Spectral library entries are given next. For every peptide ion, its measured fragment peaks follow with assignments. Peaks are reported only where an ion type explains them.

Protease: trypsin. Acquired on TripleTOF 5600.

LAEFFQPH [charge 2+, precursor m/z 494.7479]
110.0701;25% [imm(H)],
120.0827;50% [imm(F)],
156.0770;75% [y1],
157.1352;33% [a2],
235.1208;100% [y2-H2O],
253.1312;89% [y2],
528.2600;17% [y4],
675.3286;17% [y5],
804.3697;33% [y6],
875.3968;17% [y7]
ID confidence: 99%

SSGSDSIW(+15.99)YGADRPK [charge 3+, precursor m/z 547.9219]
129.1013;9% [y1-H2O],
130.0868;14% [y1-NH3],
136.0740;29% [imm(Y)],
147.0749;11% [a2],
244.1632;15% [y2],
383.2361;8% [y3-NH3],
400.2668;19% [y3],
515.2935;10% [y4],
643.3553;100% [y6],
734.3489;35% [y13^2],
806.4146;71% [y7],
818.3169;6% [b8-H2O],
1008.4761;42% [y8],
1554.7430;23% [y14]
ID confidence: 90%